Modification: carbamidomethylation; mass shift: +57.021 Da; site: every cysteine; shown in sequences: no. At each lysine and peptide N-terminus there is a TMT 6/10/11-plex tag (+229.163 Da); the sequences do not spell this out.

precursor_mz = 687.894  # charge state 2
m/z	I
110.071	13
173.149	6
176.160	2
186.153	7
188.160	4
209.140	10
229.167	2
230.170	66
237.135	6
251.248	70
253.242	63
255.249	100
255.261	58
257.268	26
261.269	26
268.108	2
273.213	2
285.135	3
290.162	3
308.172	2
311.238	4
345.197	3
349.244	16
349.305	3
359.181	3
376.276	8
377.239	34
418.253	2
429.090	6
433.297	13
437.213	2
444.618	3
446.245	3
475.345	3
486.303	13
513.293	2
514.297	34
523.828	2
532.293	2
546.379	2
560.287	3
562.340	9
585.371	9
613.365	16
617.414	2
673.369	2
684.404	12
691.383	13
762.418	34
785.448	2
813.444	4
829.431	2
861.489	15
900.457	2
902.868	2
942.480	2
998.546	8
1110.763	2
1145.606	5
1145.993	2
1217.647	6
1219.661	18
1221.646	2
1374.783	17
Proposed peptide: FHVAEEGK (firm, 99%)
Theoretical neutral mass: 1373.7709 Da; Matched intensity: 42%; Cleavages seen: 7 of 7; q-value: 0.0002; Neutral mass: 1373.773 Da
Annotation: y1+ (376.276); y2+ (433.297); y3+ (562.340); y4+ (691.383); y5+ (762.418); y6+ (861.489); y7+ (998.546); b1+ (377.239); b2+ (514.297); b3+ (613.365); b4+ (684.404); b5+ (813.444); b6+ (942.480); y4-H2O+ (673.369); a1+ (349.244); a2+ (486.303); a3+ (585.371); a5+ (785.448); p+ (1374.783); int HVA (308.172); int HVAE (437.213); imm. H (110.071); tag ion (230.170)

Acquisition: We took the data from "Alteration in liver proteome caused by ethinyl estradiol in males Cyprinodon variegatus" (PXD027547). The sample is from Cyprinodon variegatus. Peptides were produced with trypsin as the protease. Which instrument? LTQ Orbitrap Elite.